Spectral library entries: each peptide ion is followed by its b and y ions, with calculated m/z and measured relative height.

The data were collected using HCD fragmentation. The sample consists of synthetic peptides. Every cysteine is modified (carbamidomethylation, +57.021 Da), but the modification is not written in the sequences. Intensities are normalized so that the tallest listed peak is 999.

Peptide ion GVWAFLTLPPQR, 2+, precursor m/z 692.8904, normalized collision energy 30
157.097	16	b2
175.119	24	y1
303.178	3	y2
343.176	162	b3
400.230	29	y3
414.214	142	b4
497.283	999	y4
561.282	76	b5
610.367	183	y5
674.366	58	b6
711.415	365	y6
775.414	35	b7
824.499	272	y7
888.498	20	b8
971.567	293	y8
985.551	3	b9
1042.604	135	y9
1228.684	22	y10

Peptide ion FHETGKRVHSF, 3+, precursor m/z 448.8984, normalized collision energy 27
166.086	174	y1
253.118	306	y2
285.135	555	b2
390.177	23	y3
414.177	87	b3
415.735	26	y7 2+
428.725	24	b7 2+
466.259	145	y8 2+
478.259	20	b8 2+
489.246	10	y4
530.780	895	y9 2+
546.789	449	b9 2+
590.305	251	b10 2+
599.310	999	y10 2+
645.347	23	y5
830.463	27	y7
931.511	41	y8
1060.553	19	y9

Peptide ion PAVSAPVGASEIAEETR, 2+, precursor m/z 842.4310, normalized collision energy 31
169.097	472	b2
175.119	29	y1
268.166	253	b3
276.167	46	y2
355.198	131	b4
405.209	41	y3
426.235	148	b5
523.287	23	b6
534.252	20	y4
605.289	61	y5
622.356	14	b7
629.817	109	y12 2+
665.336	27	y13 2+
718.373	52	y6
750.414	5	b9
847.416	29	y7
934.448	96	y8
1005.485	57	y9
1062.506	225	y10
1161.575	61	y11
1258.627	999	y12
1329.664	106	y13
1416.697	200	y14
1515.765	33	y15
1586.802	5	y16

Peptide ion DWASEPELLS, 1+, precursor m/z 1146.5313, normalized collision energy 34
219.134	72	y2
302.114	897	b2
332.218	108	y3
373.151	519	b3
460.183	143	b4
461.261	40	y4
558.313	999	y5
589.225	144	b5
815.321	49	b7
928.405	89	b8
1041.489	36	b9

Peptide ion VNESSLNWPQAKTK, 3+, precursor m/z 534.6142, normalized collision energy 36
147.113	94	y1
214.119	158	b2
248.160	264	y2
336.706	102	y6 2+
343.161	39	b3
376.255	74	y3
447.293	135	y4
486.767	10	y8 2+
575.351	66	y5
586.825	28	y10 2+
630.341	50	y11 2+
672.404	999	y6
694.862	12	y12 2+
744.352	14	b7
751.884	11	y13 2+
858.483	200	y7
972.526	167	y8
1085.610	50	y9
1172.642	40	y10
1259.674	53	y11

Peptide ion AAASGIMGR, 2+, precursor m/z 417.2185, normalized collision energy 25
143.081	722	b2
175.119	35	y1
214.119	205	b3
232.140	81	y2
238.636	10	y4 2+
267.147	8	y5 2+
301.151	61	b4
310.663	66	y6 2+
346.181	58	y7 2+
358.172	30	b5
363.181	281	y3
381.700	17	y8 2+
471.256	16	b6
476.265	132	y4
533.286	675	y5
602.297	37	b7
620.318	936	y6
691.356	999	y7
762.393	72	y8

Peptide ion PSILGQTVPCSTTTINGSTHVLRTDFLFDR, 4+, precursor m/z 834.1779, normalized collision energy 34
175.119	943	y1
185.092	357	b2
298.176	423	b3
411.260	330	b4
550.298	101	y4
596.340	400	b6
697.367	675	y5
698.364	350	y18 3+
796.456	265	b8
803.920	148	y13 2+
812.394	132	y6
814.401	131	y21 3+
832.431	541	y14 2+
846.752	127	y22 3+
889.453	999	y15 2+
913.441	142	y7
913.457	142	y24 3+
945.995	485	y16 2+
966.499	115	b27 3+
996.518	622	y17 2+
1047.042	398	y18 2+
1097.566	307	y19 2+
1141.082	411	y20 2+
1221.098	181	y21 2+
1269.624	669	y22 2+

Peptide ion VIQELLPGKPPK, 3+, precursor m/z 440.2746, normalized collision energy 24
147.113	181	y1
171.113	35	y3 2+
213.160	279	b2
244.166	51	y2
312.197	560	y6 2+
341.218	363	y3
368.739	61	y7 2+
470.261	216	b4
489.803	139	y9 2+
553.832	540	y10 2+
583.345	221	b5
610.374	178	y11 2+
623.388	999	y6
736.472	62	y7
849.556	65	y8

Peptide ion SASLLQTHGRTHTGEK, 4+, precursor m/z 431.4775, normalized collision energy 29
147.113	145	y1
159.076	293	b2
246.108	35	b3
333.177	45	y3
359.193	22	b4
417.878	35	y11 3+
434.225	59	y4
443.230	96	y8 2+
455.573	260	y12 3+
493.267	122	y13 3+
511.760	129	y9 2+
522.278	263	y14 3+
526.266	46	b15 3+
545.957	38	y15 3+
562.284	380	y10 2+
571.283	24	y5
626.313	500	y11 2+
672.331	18	y6
682.855	999	y12 2+
739.397	90	y13 2+
885.454	20	y8

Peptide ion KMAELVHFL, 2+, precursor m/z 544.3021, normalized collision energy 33
132.102	53	y1
260.143	113	b2
279.170	492	y2
331.180	57	b3
405.221	786	b7 2+
414.734	5	y7 2+
416.229	999	y3
460.222	56	b4
478.755	104	b8 2+
480.255	16	y8 2+
515.298	139	y4
573.307	105	b5
628.382	85	y5
672.375	637	b6
757.424	74	y6
809.434	363	b7
828.461	368	y7
956.502	11	b8
959.502	240	y8